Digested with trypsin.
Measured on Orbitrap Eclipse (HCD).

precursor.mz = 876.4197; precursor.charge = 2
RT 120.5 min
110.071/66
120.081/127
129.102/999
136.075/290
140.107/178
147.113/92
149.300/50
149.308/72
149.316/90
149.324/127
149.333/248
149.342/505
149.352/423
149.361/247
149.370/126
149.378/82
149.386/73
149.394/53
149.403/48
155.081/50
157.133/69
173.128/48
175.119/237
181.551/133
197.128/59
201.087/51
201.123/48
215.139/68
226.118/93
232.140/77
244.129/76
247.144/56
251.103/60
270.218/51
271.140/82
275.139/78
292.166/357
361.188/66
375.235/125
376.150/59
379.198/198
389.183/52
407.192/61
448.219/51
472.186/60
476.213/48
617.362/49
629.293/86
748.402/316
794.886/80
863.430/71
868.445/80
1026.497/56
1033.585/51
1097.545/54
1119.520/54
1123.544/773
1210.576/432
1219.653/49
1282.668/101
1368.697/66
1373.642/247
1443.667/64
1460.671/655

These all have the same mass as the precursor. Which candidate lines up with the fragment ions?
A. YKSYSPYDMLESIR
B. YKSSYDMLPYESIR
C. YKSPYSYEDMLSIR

Best fit: A

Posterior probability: 0.99
Peaks accounted for: 136.075 -> Imm-Y; 173.128 -> int(SI-CO); 175.119 -> y1; 201.123 -> int(SI); 251.103 -> int(SY); 275.139 -> b2-NH3; 292.166 -> b2; 361.188 -> b3-H2O; 375.235 -> y3; 376.150 -> int(PYD); 379.198 -> b3; 617.362 -> y5; 629.293 -> b5; 748.402 -> y6; 794.886 -> y13(2+); 863.430 -> y7; 1026.497 -> y8; 1123.544 -> y9; 1210.576 -> y10; 1373.642 -> y11; 1460.671 -> y12